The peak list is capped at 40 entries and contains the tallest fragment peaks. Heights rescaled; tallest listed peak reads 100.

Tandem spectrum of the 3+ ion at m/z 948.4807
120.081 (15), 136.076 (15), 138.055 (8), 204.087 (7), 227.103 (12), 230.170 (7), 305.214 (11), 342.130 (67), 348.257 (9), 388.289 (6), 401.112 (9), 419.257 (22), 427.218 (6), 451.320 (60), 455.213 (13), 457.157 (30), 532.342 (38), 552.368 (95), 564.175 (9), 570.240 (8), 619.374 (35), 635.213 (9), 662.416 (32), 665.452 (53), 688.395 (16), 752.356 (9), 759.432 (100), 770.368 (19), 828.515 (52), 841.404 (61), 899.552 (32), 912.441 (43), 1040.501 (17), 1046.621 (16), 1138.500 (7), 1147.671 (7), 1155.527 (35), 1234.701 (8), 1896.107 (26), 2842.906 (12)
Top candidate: [TMTpro]-NISC[Trioxidation]AAQDPEDLSTFAYITK[TMTpro] (confidence 90%)
Elemental formula: C111[13C]14H197N25[15N]4O43S; Monoisotopic mass: 2842.4192 Da; Share of listed intensity explained: 74%; Bonds covered: 16 of 19; Precursor neutral mass: 2842.420 Da
Assigned peaks:
ion	m/z
immonium F	120.081
immonium Y	136.076
int PE	227.103
tag ion	305.214
int DPE	342.130
b1	419.257
y1	451.320
int PEDL	455.213
int DPED	457.157
b2	532.342
y2	552.368
b3	619.374
y3	665.452
b4-H2O	752.356
b4	770.368
y4	828.515
b5	841.404
y5	899.552
b6	912.441
b7	1040.501
y6	1046.621
b8-NH3	1138.500
y7	1147.671
b8	1155.527
y8	1234.701

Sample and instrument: Organism(s): Rattus norvegicus. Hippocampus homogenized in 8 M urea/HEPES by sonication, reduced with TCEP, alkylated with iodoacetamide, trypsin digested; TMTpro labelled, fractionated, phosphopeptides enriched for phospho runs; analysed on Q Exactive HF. The sample: material: hippocampus; time: aged (70 weeks old at start); tmt mix: ethanol gavage and water gavage rats; fraction: 22. Digestion: trypsin. MS instrument: Q Exactive HF.